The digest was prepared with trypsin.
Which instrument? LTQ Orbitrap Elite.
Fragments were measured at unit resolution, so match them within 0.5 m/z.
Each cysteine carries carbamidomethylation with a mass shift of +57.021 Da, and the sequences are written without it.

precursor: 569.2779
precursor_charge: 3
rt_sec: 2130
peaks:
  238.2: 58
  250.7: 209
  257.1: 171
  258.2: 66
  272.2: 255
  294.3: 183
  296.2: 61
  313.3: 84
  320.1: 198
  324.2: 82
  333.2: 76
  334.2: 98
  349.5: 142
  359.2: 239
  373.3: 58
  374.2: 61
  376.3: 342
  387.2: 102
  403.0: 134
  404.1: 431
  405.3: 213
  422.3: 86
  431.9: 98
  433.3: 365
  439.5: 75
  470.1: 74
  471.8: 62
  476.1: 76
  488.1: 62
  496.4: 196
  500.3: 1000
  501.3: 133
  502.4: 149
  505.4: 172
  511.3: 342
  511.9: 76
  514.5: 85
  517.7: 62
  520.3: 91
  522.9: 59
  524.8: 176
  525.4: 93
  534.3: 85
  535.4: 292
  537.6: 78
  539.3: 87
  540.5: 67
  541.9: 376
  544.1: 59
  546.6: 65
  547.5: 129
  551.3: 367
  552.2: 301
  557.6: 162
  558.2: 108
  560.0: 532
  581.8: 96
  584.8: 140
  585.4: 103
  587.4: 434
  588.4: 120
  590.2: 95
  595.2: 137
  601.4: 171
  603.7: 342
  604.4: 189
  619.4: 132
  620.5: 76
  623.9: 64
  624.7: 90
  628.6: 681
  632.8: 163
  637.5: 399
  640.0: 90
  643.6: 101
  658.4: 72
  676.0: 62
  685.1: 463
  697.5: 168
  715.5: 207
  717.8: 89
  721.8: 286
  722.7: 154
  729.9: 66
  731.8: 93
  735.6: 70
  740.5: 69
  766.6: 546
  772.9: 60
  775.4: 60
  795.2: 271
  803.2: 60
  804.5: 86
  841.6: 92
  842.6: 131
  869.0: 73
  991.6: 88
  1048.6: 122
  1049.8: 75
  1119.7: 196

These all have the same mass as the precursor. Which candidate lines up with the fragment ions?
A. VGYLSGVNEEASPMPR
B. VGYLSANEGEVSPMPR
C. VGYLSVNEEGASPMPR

C fits best. b and y ions matched in the spectrum: 15 for A, 14 for B and 19 for C.

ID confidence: confident, 99%
Peak annotations: 272.2: y2 | 500.3: y4 | 250.7: y4^2 | 587.4: y5 | 294.3: y5^2 | 658.4: y6 | 637.5: y12^2 | 775.4: y14^2 | 320.1: b3 | 433.3: b4 | 520.3: b5 | 619.4: b6 | 431.9: b8^2 | 991.6: b9 | 496.4: b9^2 | 1048.6: b10 | 524.8: b10^2 | 1119.7: b11 | 603.7: b12^2 | 717.8: b14^2 | 766.6: b15^2 | 601.4: b6-H2O | 551.3: b11-H2O^2 | 715.5: y7 or b7-H2O | 501.3: y4 isotope | 588.4: y5 isotope | 1049.8: b10 isotope